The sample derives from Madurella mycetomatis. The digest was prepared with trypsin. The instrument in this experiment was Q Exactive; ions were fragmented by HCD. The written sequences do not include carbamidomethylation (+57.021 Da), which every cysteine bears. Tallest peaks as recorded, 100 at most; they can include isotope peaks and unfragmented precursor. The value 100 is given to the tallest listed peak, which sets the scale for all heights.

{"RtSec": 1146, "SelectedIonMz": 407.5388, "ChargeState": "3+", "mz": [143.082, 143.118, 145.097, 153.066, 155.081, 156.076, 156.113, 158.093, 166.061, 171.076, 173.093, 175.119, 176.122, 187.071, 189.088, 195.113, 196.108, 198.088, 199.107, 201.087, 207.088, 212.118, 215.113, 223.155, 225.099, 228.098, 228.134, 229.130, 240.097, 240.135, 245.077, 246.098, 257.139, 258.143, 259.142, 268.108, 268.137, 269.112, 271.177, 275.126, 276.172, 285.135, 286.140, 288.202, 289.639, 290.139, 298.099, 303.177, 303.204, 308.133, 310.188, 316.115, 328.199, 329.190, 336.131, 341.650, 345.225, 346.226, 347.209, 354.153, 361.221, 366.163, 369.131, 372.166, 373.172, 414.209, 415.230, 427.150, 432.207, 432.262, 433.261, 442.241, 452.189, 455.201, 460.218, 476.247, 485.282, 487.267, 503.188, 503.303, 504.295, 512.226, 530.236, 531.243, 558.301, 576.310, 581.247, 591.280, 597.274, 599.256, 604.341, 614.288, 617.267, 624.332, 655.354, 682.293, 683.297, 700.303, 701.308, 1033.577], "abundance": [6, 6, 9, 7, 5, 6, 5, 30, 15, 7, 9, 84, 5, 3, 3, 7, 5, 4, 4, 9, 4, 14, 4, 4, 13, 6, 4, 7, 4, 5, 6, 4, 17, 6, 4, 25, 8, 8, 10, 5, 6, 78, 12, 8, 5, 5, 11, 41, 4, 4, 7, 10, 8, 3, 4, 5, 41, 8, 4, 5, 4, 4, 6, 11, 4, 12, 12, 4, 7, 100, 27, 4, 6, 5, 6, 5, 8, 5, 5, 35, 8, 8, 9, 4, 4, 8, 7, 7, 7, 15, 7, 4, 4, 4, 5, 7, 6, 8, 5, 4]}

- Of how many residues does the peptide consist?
  A total of 12 residues.

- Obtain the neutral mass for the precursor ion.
  Computed: 1219.595 Da. Method: (m/z − 1.00728) × 3.

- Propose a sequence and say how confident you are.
  FHSTGSTASGLR, 99%

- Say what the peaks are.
  TA-CO internal 145.097, TA-H2O internal 155.081, y1-NH3 158.093, ST-H2O internal 171.076, TA internal 173.093, y1 175.119, y1 isotope 176.122, ST internal 189.088, HS-H2O internal 207.088, HS internal 225.099, SGL-H2O internal 240.135, a2 257.139, SGL internal 258.143, y2-NH3 271.177, b2 285.135, b2 isotope 286.140, y2 288.202, y3-NH3 328.199, y3 345.225, y3 isotope 346.226, b3-H2O 354.153, b3 372.166, b3 isotope 373.172, y4-NH3 415.230, b4-H2O 455.201, y5-H2O 485.282, b5-H2O 512.226, b5 530.236, b5 isotope 531.243, b6-H2O 599.256, y6 604.341, b6 617.267, b7-H2O 700.303, b7-H2O isotope 701.308

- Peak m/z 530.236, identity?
  The signal at m/z 530.236 is annotated b5: the first 5 residues (FHSTG), charge 1+.